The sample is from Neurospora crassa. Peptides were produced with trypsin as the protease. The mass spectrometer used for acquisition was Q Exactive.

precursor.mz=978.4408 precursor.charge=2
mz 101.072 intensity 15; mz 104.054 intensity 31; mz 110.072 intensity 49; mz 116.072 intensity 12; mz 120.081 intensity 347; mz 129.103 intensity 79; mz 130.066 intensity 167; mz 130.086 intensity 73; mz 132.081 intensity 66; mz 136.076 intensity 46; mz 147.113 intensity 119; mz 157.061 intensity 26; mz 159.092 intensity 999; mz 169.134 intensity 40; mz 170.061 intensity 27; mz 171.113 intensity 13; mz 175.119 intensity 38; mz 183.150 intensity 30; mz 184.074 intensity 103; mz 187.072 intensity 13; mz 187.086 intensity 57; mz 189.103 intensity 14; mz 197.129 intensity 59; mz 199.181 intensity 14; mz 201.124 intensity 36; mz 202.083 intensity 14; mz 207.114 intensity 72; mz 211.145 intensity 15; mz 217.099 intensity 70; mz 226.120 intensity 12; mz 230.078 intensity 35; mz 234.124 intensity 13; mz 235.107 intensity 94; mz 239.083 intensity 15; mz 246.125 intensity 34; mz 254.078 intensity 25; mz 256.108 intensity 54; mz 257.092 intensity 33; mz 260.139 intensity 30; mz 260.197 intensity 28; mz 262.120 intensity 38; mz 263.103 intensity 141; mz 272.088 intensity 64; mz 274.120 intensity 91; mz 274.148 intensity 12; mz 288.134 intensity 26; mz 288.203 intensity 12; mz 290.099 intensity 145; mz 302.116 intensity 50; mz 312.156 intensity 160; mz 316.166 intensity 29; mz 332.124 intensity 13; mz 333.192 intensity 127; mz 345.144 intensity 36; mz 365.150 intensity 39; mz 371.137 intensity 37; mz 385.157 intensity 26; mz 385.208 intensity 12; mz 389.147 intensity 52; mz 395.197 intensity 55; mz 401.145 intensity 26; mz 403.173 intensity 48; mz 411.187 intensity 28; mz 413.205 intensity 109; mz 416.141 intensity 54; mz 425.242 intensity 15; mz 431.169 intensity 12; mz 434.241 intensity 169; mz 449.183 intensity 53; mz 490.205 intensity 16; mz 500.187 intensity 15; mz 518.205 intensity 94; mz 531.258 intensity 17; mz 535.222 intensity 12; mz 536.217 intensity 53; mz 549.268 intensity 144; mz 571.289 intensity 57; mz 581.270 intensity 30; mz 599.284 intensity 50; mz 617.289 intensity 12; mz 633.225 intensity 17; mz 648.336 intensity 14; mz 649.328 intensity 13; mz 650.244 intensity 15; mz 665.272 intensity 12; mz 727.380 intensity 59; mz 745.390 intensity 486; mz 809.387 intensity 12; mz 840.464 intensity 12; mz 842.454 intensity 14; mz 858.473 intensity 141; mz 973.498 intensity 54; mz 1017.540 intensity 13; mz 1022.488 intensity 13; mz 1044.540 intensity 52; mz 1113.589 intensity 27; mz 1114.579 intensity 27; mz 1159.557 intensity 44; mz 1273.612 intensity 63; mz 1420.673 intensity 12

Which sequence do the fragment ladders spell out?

The precursor at m/z 978.4408, charge 2+, has a neutral mass of 1954.867 Da.

y fragments, read from the C-terminus, starting with one water and one proton (19.018):
y1 147.113: +128.095 = K
y2 333.192: +186.079 = W
y3 434.241: +101.049 = T
y4 549.268: +115.027 = D
y5 648.336: +99.068 = V
y6 745.390: +97.054 = P
y7 858.473: +113.083 = L/I
y8 973.498: +115.025 = D
y9 1044.540: +71.042 = A
y10 1159.557: +115.017 = D
y11 1273.612: +114.055 = N
y12 1420.673: +147.061 = F
Taking the last y ion from MH+ leaves 535.20 = an unassigned stretch

b series, reading in from the N-terminus, initial value a proton (1.007):
b2 263.103: +262.096 = tentatively D + F, or M + M, order unknown
b3 449.183: +186.080 = W
b4 536.217: +87.034 = S

Together the steps give <262.096>WSFNDADLPVDTWK, with each open stretch written as its mass. Mass does not tell L from I, so L stands for either.

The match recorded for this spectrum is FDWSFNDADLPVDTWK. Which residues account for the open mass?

Gap 262.096 -> FD (262.095)
Calculated mass 1954.874 Da; observed 1954.867 Da.

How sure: 0.99
Fragment assignments:
120.08,imm(F)
129.10,y1-H2O
130.09,y1-NH3
147.11,y1
159.09,imm(W)
169.13,int PV-CO
183.15,int LP-CO
187.07,int DA
197.13,int PV
202.08,int ND-CO
211.15,int LP
230.08,int ND
234.12,int FN-CO
235.11,a2
246.13,int WS-CO
256.11,int WS-H2O
260.14,int TW-CO
262.12,int FN
263.10,b2
274.12,int WS
288.13,int TW
302.12,int DW
312.16,int PVD
316.17,y2-NH3
333.19,y2
371.14,int DWS-H2O
389.15,int DWS
413.21,int PVDT
416.14,int NDAD
425.24,int DLPV
431.17,b3-H2O
434.24,y3
449.18,b3
518.21,b4-H2O
531.26,y4-H2O
536.22,b4
549.27,y4
599.28,int PVDTW
648.34,y5
665.27,b5-H2O
727.38,y6-H2O
745.39,y6
840.46,y7-H2O
858.47,y7
973.50,y8
1044.54,y9
1159.56,y10
1273.61,y11
1420.67,y12